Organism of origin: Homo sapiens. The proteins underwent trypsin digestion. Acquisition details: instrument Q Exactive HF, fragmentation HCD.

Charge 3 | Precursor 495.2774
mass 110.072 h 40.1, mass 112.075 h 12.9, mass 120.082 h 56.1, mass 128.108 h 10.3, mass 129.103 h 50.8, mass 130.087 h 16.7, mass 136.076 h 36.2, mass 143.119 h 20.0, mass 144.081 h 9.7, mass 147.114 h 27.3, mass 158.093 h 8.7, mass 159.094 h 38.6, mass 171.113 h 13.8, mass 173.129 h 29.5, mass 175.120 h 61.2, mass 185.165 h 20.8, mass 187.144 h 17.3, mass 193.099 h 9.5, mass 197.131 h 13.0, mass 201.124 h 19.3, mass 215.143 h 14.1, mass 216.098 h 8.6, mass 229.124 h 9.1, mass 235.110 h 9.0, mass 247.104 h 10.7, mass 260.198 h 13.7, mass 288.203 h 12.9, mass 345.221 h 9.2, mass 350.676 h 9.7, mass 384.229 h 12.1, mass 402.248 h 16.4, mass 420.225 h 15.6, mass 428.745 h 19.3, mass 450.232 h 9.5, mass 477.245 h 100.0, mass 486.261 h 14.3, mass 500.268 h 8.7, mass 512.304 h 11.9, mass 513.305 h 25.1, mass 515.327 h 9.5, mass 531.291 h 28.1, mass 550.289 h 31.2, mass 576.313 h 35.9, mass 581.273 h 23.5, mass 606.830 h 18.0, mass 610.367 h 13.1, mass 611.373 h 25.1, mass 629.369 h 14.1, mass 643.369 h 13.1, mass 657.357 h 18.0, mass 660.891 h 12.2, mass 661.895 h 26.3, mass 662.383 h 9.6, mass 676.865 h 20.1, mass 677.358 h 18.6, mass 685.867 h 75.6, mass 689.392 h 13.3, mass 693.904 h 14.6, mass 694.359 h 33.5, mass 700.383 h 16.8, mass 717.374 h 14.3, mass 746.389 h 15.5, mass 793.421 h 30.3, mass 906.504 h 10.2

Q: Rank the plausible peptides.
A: IGTLQDRPPSPFR
Confidence: high

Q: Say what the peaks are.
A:
120.082  immonium F
143.119  a(2)
158.093  y(1)-NH3
171.113  b(2)
175.120  y(1)
428.745  y(7) 2+
486.261  y(8) 2+
513.305  b(5)
550.289  y(9) 2+
606.830  y(10) 2+
657.357  y(11) 2+
676.865  y(12)-H2O 2+
677.358  y(12)-NH3 2+
685.867  y(12) 2+
700.383  y(6)
Further peaks fit a co-eluting peptide: SQIHDIVLVGGSTR/3 at m/z 494.61, with b(2) 216.098, y(4) 420.225, y(5) 477.245, y(6) 576.313, b(5) 581.273, b(6) 694.359, b(7) 793.421, b(8) 906.504